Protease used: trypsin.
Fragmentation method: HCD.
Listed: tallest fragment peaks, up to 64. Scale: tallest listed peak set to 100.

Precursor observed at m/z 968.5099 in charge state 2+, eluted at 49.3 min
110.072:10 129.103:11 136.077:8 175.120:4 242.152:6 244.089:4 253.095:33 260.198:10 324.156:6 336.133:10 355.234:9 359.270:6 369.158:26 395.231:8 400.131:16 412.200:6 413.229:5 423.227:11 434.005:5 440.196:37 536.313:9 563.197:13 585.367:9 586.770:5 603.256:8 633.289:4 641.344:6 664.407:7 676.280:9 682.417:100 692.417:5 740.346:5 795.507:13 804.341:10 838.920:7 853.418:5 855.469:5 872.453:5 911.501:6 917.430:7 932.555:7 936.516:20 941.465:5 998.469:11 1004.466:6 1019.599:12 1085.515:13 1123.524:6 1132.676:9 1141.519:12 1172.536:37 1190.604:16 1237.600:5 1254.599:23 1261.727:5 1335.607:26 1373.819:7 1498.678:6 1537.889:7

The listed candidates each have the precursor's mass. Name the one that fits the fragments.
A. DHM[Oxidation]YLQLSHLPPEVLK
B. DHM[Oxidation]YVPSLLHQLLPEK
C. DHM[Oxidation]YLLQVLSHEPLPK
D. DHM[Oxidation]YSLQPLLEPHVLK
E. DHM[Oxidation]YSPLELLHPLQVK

Chosen: A (DHM[Oxidation]YLQLSHLPPEVLK). Matched b and y ions: 19 for A, 4 for B, 7 for C, 7 for D and 4 for E.

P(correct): 0.99
Identified fragments: y2+ at 260.198, y3+ at 359.270, y5+ at 585.367, y6+ at 682.417, y7+ at 795.507, y8+ at 932.555, y9+ at 1019.599, y10+ at 1132.676, y12+ at 1373.819, b2+ at 253.095, b3+ at 400.131, b4+ at 563.197, b5+ at 676.280, b6+ at 804.341, b7+ at 917.430, b8+ at 1004.466, b9+ at 1141.519, b10+ at 1254.599, b14++ at 838.920, y1-H2O+ at 129.103, y6-H2O+ at 664.407, b3-CH4SO+ at 336.133, b6-CH4SO+ at 740.346, b9-H2O+ at 1123.524, b10-CH4SO+ at 1190.604, b10-NH3+ at 1237.600, precursor-CH4SO++ at 936.516, LQ internal at 242.152, PPE internal at 324.156, LQL internal at 355.234, PPEV internal at 423.227, PPEVL internal at 536.313, imm. H at 110.072, imm. Y at 136.077